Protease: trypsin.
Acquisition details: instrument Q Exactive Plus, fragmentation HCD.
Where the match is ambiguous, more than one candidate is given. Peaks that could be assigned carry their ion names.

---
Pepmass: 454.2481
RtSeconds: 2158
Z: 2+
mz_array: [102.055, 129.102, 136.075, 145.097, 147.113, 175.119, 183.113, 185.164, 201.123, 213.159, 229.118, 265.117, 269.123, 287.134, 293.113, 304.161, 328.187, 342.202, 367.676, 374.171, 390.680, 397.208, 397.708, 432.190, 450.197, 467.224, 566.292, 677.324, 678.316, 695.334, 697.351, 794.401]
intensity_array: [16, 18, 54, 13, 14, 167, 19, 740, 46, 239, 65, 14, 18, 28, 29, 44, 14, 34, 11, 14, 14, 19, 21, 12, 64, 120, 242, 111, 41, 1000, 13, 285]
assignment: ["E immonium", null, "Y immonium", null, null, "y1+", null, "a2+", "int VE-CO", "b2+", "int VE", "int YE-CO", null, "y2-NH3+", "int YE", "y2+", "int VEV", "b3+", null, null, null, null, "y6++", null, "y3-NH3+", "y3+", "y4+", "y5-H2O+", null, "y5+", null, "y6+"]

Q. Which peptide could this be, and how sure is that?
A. IVEVYER
Assignment confidence: 99%